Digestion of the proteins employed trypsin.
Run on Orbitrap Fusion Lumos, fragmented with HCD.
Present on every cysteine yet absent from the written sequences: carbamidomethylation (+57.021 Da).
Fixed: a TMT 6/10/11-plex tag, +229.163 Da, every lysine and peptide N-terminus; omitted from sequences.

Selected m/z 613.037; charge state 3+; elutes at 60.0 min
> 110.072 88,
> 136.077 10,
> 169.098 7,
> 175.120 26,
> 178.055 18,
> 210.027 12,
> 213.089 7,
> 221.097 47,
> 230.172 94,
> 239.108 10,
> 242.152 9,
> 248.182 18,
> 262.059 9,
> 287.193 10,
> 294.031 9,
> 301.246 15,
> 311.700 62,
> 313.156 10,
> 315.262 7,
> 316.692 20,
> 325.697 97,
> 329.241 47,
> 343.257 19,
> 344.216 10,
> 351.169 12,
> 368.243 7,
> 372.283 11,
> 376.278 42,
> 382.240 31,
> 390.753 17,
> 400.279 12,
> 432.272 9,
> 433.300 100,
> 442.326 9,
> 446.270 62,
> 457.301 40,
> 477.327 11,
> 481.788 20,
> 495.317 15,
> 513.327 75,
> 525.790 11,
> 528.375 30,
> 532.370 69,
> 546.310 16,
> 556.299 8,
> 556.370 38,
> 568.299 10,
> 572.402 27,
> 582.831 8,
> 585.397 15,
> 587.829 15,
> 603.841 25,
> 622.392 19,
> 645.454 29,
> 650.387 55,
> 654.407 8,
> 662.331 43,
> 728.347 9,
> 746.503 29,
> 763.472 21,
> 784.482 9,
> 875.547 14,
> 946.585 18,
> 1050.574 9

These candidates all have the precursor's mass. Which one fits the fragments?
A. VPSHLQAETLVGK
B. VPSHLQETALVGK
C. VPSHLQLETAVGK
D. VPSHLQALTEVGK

VPSHLQAETLVGK, listed as A.

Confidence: 0.99
Fragment matches: [(433.300, "y2"), (325.697, "b4++"), (230.172, "cleaved tag"), (110.072, "H immonium"), (513.327, "b3"), (532.370, "y3"), (446.270, "b6++"), (650.387, "b4"), (329.241, "b1"), (376.278, "y1"), (382.240, "b5++"), (746.503, "y5"), (645.454, "y4"), (763.472, "b5"), (481.788, "b7++"), (316.692, "b4-H2O++"), (622.392, "a4"), (946.585, "y7"), (546.310, "b8++"), (495.317, "b3-H2O"), (587.829, "b9-H2O++"), (301.246, "a1"), (875.547, "y6"), (242.152, "int LQ")]